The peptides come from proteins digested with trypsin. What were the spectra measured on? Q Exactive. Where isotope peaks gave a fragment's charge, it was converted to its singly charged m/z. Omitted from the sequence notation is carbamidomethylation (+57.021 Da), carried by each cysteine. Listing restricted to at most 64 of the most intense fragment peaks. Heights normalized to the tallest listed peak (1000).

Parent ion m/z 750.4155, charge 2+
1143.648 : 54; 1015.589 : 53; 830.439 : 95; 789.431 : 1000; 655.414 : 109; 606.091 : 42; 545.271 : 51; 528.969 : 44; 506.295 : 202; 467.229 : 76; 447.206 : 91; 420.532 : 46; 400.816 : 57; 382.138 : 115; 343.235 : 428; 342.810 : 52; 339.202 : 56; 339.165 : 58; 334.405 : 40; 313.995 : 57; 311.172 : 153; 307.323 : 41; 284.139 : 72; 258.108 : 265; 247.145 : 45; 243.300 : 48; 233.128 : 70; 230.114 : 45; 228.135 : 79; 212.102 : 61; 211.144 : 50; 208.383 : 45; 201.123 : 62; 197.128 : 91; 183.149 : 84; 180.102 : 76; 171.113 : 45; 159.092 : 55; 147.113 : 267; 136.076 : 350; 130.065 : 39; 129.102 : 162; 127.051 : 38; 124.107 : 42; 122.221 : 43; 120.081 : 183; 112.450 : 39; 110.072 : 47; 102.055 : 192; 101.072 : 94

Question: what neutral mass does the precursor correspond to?
A neutral mass of 1498.816 Da follows from (m/z − 1.00728) × 2.

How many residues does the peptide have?
Peptide length = 13 residues.

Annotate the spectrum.
| m/z | ion |
|---|---|
| 147.113 | y1 +K |
| 343.235 | y3 +PV |
| 506.295 | y4 +Y |
| 789.431 | y6 +PW |
| 1015.589 | y8 +LL |
| 1143.648 | y9 +Q |
| 258.108 | b3 +EGA |
| 129.102 | y1-H2O |
| 339.165 | b4-H2O |
| 467.229 | b5-H2O |
| 102.055 | a1 |
| 230.114 | a3 |
| 171.113 | internal-AV |
| 183.149 | internal-LP-CO |
| 197.128 | internal-PV |
| 211.144 | internal-LP |
| 228.135 | internal-VQ |
| 284.139 | internal-PW |
| 447.206 | internal-PWY |
| 101.072 | immonium Q |
| 136.076 | immonium Y |
| 159.092 | immonium W |

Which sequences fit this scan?
1. EGAVQLLPWYPVK [99%]